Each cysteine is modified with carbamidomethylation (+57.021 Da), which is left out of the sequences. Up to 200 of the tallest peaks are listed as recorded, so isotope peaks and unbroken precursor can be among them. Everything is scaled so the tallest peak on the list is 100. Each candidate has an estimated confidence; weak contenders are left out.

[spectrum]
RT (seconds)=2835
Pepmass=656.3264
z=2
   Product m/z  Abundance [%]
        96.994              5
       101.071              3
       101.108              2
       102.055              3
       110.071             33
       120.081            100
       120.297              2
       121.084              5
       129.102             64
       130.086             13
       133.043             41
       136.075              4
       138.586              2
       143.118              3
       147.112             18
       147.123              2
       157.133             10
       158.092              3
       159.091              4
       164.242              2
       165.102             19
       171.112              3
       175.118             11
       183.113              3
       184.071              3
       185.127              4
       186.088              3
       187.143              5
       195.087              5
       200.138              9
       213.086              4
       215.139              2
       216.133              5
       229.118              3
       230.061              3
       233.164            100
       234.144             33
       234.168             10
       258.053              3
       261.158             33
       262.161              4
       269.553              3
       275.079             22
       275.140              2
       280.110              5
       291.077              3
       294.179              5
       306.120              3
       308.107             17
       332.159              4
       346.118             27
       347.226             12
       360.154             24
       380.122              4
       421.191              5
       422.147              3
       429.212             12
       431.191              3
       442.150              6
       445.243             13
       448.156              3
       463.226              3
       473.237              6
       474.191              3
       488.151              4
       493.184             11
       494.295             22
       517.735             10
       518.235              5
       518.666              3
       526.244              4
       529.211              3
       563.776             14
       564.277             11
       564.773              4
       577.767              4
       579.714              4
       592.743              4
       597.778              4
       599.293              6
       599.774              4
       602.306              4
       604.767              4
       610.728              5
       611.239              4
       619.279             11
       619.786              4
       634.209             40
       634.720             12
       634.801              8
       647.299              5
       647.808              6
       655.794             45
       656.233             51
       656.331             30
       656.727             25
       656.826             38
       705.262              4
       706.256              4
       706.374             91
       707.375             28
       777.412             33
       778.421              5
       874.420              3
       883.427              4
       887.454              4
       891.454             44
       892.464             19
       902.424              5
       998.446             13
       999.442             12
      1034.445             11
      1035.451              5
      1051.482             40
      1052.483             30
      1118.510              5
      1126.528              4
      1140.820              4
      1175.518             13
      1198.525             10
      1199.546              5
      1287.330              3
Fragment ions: 147.112 y1 +K, 234.144 y2 +S, 347.226 y3 +I, 494.295 y4 +F, 706.374 y6 +PD, 777.412 y7 +A, 891.454 y8 +N, 1051.482 y9 +C, 526.244 y9 2+, 599.774 y10 2+ +F, 261.158 b2 +IF, 421.191 b3 +C, 129.102 y1-H2O, 130.086 y1-NH3, 216.133 y2-H2O, 874.420 y8-NH3, 517.735 y9-NH3 2+, 233.164 a2, 647.808 precursor-NH3 2+, 158.092 internal NA-CO, 186.088 internal NA, 213.086 internal PD, 275.079 internal CN, 280.110 internal FC-CO, 308.107 internal FC, 346.118 internal CNA, 360.154 internal PDF, 422.147 internal FCN, 431.191 internal APDF, 473.237 internal PDFI, 493.184 internal FCNA, 101.108 Imm-K, 120.081 Imm-F, 133.043 Imm-C(cam), 121.084 Imm-F 13C, 234.168 a2 13C, 262.161 b2 13C, 518.235 y9-NH3 2+ 13C, 707.375 y6 13C, 778.421 y7 13C, 892.464 y8 13C, 1052.483 y9 13C
Best candidate: IFCNAPDFISK (99%)
Modifications: only the fixed ones
Error: +4.1 ppm
Share of listed intensity explained: 58%
Bonds covered: 9 of 10
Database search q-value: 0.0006
Precursor neutral mass: 1310.638 Da
Order taken from the database: P6-D7

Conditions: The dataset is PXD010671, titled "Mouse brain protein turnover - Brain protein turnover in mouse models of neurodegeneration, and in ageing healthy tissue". The sample material stems from Mus musculus. Recorded for this sample: medium: heavy lysine (13C6-lysine) diet. The digest was prepared with trypsin. Tandem mass spectra were obtained on Q Exactive by means of HCD fragmentation.